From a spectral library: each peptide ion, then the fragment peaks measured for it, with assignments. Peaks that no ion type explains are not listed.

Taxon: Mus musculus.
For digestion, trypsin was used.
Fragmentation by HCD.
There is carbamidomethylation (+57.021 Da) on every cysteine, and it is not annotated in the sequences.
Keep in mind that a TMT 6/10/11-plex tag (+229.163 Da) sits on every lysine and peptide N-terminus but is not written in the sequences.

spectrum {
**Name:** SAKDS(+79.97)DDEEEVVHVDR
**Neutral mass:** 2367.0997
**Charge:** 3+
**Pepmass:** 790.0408
No. | Ion m/z | RA | assignment
---: | ---: | ---: | ---:
1 | 1112.5400 | 15 | y9+ 13C
2 | 1111.5302 | 14 | y9+
3 | 853.4526 | 13 | y7+
4 | 823.9082 | 31 | b11-H3PO4++ 13C
5 | 823.4015 | 19 | b11-H3PO4++
6 | 773.8649 | 21 | b10-H3PO4++
7 | 724.4089 | 13 | y6+
8 | 625.3422 | 15 | y5+
9 | 580.3022 | 21 | b7-H3PO4++
10 | 526.2727 | 16 | y4+
11 | 522.7908 | 26 | b6-H3PO4++
12 | 465.2761 | 19 | b5-H3PO4++
13 | 430.7657 | 43 | b4++
14 | 317.2020 | 17 | b1+
15 | 230.1700 | 53 | intact tag
16 | 175.1189 | 100 | y1+
17 | 110.0715 | 69 | imm(H)
}
Confidence in the match: 99%

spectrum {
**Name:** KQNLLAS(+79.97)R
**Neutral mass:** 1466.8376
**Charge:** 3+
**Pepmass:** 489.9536
No. | Ion m/z | RA | assignment
---: | ---: | ---: | ---:
1 | 783.4445 | 2 | y7-H3PO4+
2 | 655.3866 | 1 | y6-H3PO4+
3 | 541.3444 | 1 | y5-H3PO4+
4 | 528.3517 | 6 | b5++
5 | 471.8105 | 6 | b4++
6 | 463.2957 | 3 | b4-NH3++
7 | 457.2936 | 100 | precursor-H3PO4+++
8 | 428.2614 | 3 | y4-H3PO4+
9 | 415.2672 | 9 | b3++
10 | 315.1770 | 1 | y3-H3PO4+
11 | 294.2171 | 2 | b1++
12 | 255.1080 | 2 | y4-NH3++
13 | 230.1699 | 6 | intact tag
14 | 158.0923 | 2 | y1-NH3+
15 | 112.0870 | 3 | imm(R-NH3)
}
Confidence in the match: 99%

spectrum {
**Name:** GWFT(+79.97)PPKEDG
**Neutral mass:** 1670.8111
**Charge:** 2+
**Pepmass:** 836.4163
No. | Ion m/z | RA | assignment
---: | ---: | ---: | ---:
1 | 871.4716 | 90 | y6+
2 | 787.4245 | 83 | precursor-H3PO4++
3 | 774.4209 | 28 | y5+
4 | 749.9069 | 25 | b9-H3PO4++
5 | 703.3749 | 100 | b4-H3PO4+
6 | 620.3389 | 8 | b3+
7 | 473.2700 | 23 | b2+
8 | 445.2766 | 24 | a2+
9 | 287.1912 | 23 | b1+
10 | 230.1699 | 45 | intact tag
11 | 159.0916 | 15 | imm(W)
12 | 102.0553 | 5 | imm(E)
}
Confidence in the match: 99%

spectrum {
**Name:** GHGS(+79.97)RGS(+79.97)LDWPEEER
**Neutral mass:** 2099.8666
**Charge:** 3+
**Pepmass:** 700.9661
No. | Ion m/z | RA | assignment
---: | ---: | ---: | ---:
1 | 960.4030 | 13 | y7+
2 | 845.3787 | 100 | y6+
3 | 668.3020 | 34 | precursor-H3PO4+++
4 | 659.2990 | 62 | y5+
5 | 579.7651 | 18 | b9-H3PO4++
6 | 433.2043 | 22 | y3+
7 | 382.2106 | 14 | b6-H3PO4++
8 | 356.1462 | 16 | internal PEE
9 | 353.7005 | 13 | b5-H3PO4++
10 | 304.1612 | 63 | y2+
11 | 230.1700 | 48 | intact tag
12 | 175.1189 | 77 | y1+
13 | 159.0916 | 20 | imm(W)
14 | 158.0924 | 15 | y1-NH3+
15 | 110.0716 | 67 | imm(H)
16 | 102.0554 | 16 | imm(E)
}
Confidence in the match: 99%